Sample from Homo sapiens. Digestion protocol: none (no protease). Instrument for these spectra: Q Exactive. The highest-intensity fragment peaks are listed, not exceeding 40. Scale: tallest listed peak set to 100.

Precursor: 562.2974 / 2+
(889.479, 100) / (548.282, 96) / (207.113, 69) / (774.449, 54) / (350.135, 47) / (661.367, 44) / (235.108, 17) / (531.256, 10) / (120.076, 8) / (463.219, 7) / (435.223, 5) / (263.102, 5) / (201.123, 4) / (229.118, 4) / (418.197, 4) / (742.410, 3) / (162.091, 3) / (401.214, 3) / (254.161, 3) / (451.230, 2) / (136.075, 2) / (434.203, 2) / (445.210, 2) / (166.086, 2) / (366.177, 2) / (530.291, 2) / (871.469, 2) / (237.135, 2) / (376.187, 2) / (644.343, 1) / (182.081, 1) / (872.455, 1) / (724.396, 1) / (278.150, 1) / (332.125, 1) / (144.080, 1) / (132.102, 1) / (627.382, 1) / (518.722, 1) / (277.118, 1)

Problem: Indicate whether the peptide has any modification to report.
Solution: None to report.

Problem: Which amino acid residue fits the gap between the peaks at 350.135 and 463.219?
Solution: The spacing comes out at 113.084. That corresponds to leucine or isoleucine (L/I), residue mass 113.084.

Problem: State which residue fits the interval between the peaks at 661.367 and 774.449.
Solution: The spacing of 113.082 matches leucine or isoleucine (L/I), whose residue mass is 113.084.

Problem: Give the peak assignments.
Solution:
166.086: y1 +F
451.230: y3 +RE
548.282: y4 +P
661.367: y5 +L
774.449: y6 +L
889.479: y7 +D
235.108: b2 +SF
350.135: b3 +D
463.219: b4 +L
277.118: y2-H2O
434.203: y3-NH3
531.256: y4-NH3
644.343: y5-NH3
871.469: y7-H2O
872.455: y7-NH3
332.125: b3-H2O
445.210: b4-H2O
207.113: a2
435.223: a4
201.123: internal DL-CO
229.118: internal DL
254.161: internal PR
263.102: internal FD
376.187: internal FDL

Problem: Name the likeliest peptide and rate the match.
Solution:
1) SFDLLPREF [0.99]